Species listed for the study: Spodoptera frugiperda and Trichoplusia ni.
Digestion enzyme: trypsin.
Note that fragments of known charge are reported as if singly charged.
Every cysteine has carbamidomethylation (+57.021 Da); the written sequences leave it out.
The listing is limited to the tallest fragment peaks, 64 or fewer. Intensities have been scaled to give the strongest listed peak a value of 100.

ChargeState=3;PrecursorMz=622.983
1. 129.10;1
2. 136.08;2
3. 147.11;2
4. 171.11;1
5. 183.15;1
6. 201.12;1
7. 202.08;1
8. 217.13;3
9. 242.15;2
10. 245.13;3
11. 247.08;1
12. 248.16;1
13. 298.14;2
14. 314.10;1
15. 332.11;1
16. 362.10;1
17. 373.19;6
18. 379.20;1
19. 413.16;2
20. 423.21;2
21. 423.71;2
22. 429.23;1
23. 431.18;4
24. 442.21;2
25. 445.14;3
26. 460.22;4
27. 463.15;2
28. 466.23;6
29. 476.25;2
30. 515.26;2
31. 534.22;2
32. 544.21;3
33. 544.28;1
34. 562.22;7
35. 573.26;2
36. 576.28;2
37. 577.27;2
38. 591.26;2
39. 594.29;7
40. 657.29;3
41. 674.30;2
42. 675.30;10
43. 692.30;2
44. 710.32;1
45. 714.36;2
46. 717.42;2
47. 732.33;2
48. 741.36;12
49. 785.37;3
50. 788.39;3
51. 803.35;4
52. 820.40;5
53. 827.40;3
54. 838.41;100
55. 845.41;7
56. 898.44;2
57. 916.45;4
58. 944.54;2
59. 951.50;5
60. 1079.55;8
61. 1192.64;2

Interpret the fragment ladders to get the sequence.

Given a precursor m/z of 622.983 and a charge of 3+, the neutral mass equals 1865.927 Da.

y ladder (C-terminus first), start = water + proton (19.018):
y1 147.11: +128.09 = K
y2 248.16: +101.05 = T
y3 379.20: +131.04 = M
y4 466.23: +87.03 = S
y5 594.29: +128.06 = Q
y6 741.36: +147.07 = F
y7 838.41: +97.05 = P
y8 951.50: +113.09 = L/I
y? 1079.55: +128.05 = a gap that could be Q, or A + G
y? 1192.64: +113.09 = L/I
Subtract the last y ion from the whole peptide (MH+): 674.29 = a gap (residues unknown)

b series, N-terminal residue first, counted from a proton (1.007):
b2 247.08: +246.07 = a gap that could be D + M
b3 362.10: +115.02 = D
b4 463.15: +101.05 = T
b5 562.22: +99.07 = V
b6 675.30: +113.08 = L/I
b7 788.39: +113.09 = L/I
b8 845.41: +57.02 = G
b9 916.45: +71.04 = A

So far the sequence reads [gap 246.07]DTVLLGALPFQSMTK, with masses in place of the unread parts. Leu and Ile weigh the same, so both are written L.

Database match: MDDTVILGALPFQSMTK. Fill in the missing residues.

The gap of 246.07 is MD, calculated 246.067.
Whole peptide: calculated 1865.927 Da, measured 1865.927.

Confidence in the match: near certain
Matched peaks:
147.11  y1
248.16  y2
379.20  y3
466.23  y4
594.29  y5
741.36  y6
838.41  y7
951.50  y8
476.25  y8 2+
1079.55  y10
1192.64  y11
247.08  b2
362.10  b3
463.15  b4
562.22  b5
675.30  b6
788.39  b7
845.41  b8
916.45  b9
129.10  y1-H2O
576.28  y5-H2O
577.27  y5-NH3
820.40  y7-H2O
445.14  b4-H2O
544.21  b5-H2O
657.29  b6-H2O
827.40  b8-H2O
898.44  b9-H2O
534.22  a5
171.11  int(LG)
201.12  int(TV)
217.13  int(PF-CO)
242.15  int(LGA)
245.13  int(PF)
314.10  int(DDT-H2O)
332.11  int(DDT)
373.19  int(PFQ)
429.23  int(DTVI)
431.18  int(DDTV)
460.22  int(PFQS)
591.26  int(PFQSM)
692.30  int(PFQSMT)